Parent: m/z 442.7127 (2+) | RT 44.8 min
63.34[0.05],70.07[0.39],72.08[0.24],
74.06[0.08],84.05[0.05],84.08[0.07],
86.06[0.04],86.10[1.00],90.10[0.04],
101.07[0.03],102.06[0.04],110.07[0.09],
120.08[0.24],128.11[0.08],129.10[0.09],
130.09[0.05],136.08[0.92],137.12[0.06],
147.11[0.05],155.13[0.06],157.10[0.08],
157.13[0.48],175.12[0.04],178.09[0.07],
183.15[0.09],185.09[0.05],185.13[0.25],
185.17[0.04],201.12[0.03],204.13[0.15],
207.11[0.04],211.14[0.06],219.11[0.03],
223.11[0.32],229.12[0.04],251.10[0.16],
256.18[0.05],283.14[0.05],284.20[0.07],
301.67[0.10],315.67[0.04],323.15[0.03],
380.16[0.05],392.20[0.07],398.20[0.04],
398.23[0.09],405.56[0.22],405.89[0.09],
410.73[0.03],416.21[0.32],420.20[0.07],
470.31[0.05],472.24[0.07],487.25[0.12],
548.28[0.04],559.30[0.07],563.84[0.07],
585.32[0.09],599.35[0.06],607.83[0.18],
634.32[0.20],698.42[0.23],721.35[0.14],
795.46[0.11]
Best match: YSFAPDGK
Confidence: near certain
PTMs: none; Formula: C41H57N9O13; Calculated monoisotopic mass: 883.4076 Da
Ions assigned: y1 147.11, y2 204.13, y4 416.21, y5 487.25, y6 634.32, y7 721.35, b2 251.10, y1-H2O 129.10, y1-NH3 130.09, y4-H2O 398.20, b3-H2O 380.16, a2 223.11, immonium P 70.07, immonium K-NH3 84.08, immonium F 120.08, immonium Y 136.08

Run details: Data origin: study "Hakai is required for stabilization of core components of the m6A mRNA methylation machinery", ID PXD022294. Organism(s): Drosophila melanogaster. Recorded for this sample: strain: S2R+; material: cells; silac mix: Hakai knockdown (heavy) vs lacZ control knockdown (light), forward. Enzyme: trypsin. The instrument in this experiment was Q Exactive Plus; ions were fragmented by HCD.